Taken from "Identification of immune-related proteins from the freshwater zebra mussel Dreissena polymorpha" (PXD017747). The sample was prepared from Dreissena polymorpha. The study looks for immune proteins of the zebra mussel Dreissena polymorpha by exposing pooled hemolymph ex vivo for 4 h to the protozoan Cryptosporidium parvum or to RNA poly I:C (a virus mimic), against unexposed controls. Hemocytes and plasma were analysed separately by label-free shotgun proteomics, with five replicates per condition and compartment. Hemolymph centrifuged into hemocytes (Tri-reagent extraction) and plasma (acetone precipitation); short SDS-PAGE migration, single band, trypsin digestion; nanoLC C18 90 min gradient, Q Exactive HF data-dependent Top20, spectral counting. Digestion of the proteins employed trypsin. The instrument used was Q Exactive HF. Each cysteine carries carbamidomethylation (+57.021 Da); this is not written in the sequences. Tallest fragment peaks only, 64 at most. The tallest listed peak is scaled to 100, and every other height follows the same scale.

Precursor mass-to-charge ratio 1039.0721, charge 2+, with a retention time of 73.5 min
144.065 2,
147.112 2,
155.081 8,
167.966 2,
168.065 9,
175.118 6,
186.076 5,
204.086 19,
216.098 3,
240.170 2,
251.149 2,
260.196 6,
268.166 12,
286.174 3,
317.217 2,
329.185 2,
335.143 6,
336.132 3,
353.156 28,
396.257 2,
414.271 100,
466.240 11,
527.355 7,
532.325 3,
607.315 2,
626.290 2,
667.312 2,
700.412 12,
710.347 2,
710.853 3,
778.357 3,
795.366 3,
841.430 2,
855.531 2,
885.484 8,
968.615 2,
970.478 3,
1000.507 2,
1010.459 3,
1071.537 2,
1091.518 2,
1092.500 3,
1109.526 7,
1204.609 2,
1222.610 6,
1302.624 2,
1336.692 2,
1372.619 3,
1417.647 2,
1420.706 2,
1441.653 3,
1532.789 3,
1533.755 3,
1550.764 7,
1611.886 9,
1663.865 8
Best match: TNHLSNQNTVLNTLIPGLK
P(correct): 99%
Formula: C90H153N27O29; Error: -1.5 ppm; Intensity explained: 72%; Source protein: NTR domain-containing protein (DPMN_172131, A0A9D4E2J1); Position in protein: 1332-1350; Neutral mass: 2076.130 Da; Order not shown by the fragments: T1-N2, S5-N6, N8-T9, N12-L14
Annotation: y1 = 147.112; int PG = 155.081; b2 = 216.098; int HL = 251.149; y2 = 260.196; int IPG = 268.166; y3 = 317.217; b3-H2O = 335.143; b3-NH3 = 336.132; b3 = 353.156; y4-H2O = 396.257; y4 = 414.271; b4 = 466.240; y5 = 527.355; b6 = 667.312; b13-H2O 2+ = 710.347; b13-NH3 2+ = 710.853; b7-NH3 = 778.357; b7 = 795.366; y8 = 855.531; y9 = 968.615; b9 = 1010.459; b10-H2O = 1091.518; b10-NH3 = 1092.500; b10 = 1109.526; b11-H2O = 1204.609; b11 = 1222.610; b14-H2O = 1532.789; b14-NH3 = 1533.755; b14 = 1550.764; y15 = 1611.886; b15 = 1663.865